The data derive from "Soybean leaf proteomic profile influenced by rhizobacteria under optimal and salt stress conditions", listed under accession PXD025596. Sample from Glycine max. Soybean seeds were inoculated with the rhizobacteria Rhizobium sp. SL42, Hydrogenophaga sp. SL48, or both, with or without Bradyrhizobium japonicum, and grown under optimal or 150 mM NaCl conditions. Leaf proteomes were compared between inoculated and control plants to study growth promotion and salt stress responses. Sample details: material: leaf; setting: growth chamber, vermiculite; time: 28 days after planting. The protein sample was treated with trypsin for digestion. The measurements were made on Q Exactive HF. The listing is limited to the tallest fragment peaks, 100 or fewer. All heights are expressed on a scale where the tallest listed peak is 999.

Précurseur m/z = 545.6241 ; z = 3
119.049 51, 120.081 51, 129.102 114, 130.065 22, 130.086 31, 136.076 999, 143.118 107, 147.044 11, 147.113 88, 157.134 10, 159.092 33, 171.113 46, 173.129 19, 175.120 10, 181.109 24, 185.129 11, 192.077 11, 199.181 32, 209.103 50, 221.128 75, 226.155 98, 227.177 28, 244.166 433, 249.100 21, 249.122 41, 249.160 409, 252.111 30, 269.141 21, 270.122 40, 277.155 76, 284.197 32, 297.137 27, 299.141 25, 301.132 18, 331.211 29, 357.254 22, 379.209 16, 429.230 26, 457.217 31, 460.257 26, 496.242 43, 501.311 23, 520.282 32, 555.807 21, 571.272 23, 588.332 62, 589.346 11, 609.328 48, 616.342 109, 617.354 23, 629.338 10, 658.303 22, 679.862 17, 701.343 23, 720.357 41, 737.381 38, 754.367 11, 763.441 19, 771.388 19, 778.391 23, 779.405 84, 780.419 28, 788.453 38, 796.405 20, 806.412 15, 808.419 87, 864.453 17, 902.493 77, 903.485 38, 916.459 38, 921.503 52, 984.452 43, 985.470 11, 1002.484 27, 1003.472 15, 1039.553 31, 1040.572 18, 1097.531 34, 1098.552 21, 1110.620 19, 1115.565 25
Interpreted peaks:
ion	m/z
imm. Y	136.076
y2	244.166
a2	249.160
y1-H2O	129.102
y2-H2O	226.155
y1	147.113
y9	902.493
b2	277.155
int(TF-CO)	221.128
y6	588.332
imm. F	120.081
int(AH)	209.103
int(TF)	249.122
y8	788.453
y10 2+	520.282
int(TFAH)	457.217
y10	1039.553
y1-NH3	130.086
int(HN)	252.111
int(AH-CO)	181.109
y5	501.311
y3	357.254
y11 2+	555.807
y13 2+	679.862
y12 2+	629.338
Best hit: YLTFAHNSLSGSLPK
Certainty: almost certain
Alternatives: none found
PTMs: none; Chemical formula: C75H115N19O22; Theoretical neutral mass: 1633.8464 Da; Precursor mass error: +2.5 ppm; Bonds covered: 11 of 14; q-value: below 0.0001; Protein: Leucine-rich repeat-containing N-terminal plant-type domain-containing protein (LOC100781948, I1KM30); Protein positions: 256-270; Precursor neutral mass: 1633.850 Da
Probable second peptide in the scan: GILAQLGYEK (2+), giving b2 171.113, b3 284.197, y4 496.242, y5 609.328, y6 737.381, y7 808.419, y8 921.503